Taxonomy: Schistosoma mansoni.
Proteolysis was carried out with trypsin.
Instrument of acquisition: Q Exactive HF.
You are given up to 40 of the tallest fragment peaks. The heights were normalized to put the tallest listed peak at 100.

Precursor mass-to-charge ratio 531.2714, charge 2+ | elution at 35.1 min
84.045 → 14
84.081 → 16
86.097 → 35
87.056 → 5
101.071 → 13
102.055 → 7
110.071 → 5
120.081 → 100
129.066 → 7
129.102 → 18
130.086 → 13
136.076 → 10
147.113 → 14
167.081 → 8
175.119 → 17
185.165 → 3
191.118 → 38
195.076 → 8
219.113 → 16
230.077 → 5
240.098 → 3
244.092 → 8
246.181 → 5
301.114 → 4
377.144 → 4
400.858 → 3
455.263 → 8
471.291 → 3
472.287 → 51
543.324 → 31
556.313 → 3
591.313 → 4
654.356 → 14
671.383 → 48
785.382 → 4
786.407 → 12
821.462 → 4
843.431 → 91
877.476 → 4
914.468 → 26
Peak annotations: 175.119 y1, 472.287 y4, 543.324 y5, 671.383 y6, 786.407 y7, 843.431 y8, 914.468 y9, 219.113 b2, 455.263 y4-NH3, 654.356 y6-NH3, 191.118 a2, 129.066 int. AG, 244.092 int. DQ, 301.114 int. GDQ, 84.045 immonium Q-NH3, 86.097 immonium L/I, 101.071 immonium Q, 120.081 immonium F
Leading candidate: FAGDQAPSLR
Chance of being right: 99%
Close rivals: none
Monoisotopic mass: 1060.5302 Da
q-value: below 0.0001
Protein's organism: Schistosoma mansoni
Residues the ladder does not order: P7-L9